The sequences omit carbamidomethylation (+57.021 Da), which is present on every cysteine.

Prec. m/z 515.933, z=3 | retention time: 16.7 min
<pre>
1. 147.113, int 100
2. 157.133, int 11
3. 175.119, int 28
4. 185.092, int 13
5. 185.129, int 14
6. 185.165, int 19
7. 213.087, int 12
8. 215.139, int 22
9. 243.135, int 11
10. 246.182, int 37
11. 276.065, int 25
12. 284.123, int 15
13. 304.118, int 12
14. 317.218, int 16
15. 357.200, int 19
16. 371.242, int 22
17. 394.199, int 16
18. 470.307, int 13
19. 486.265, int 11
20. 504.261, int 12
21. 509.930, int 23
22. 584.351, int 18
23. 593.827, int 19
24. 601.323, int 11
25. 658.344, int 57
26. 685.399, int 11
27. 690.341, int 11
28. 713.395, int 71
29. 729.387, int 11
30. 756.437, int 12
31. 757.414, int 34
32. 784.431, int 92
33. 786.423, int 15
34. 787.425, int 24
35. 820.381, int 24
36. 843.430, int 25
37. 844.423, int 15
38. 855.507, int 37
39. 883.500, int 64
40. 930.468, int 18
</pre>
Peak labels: 175.119 [y1 +R]; 371.242 [y6(2+)]; 486.265 [y8(2+) +DD]; 593.827 [y10(2+) +SK]; 658.344 [y11(2+) +E]; 213.087 [b2-H2O]; 509.930 [precursor-H2O(3+)]
Peptide: ETESKDDSLPIRR
Confidence: highly likely, 90%
Monoisotopic mass: 1544.7794 Da; Intensity explained: 17%; Bonds covered: 5 of 12; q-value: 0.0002; Protein: CD2 associated protein (CD2AP, A0A3Q1ME19); Protein's organism: Bos taurus

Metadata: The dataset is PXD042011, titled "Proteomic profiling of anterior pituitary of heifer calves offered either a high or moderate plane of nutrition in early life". Taxonomy: Bos taurus. Recorded for this sample: material: anterior pituitary; time: 21 weeks of age. Peptides were generated by digestion with trypsin. MS/MS on Q Exactive HF, fragmentation by HCD.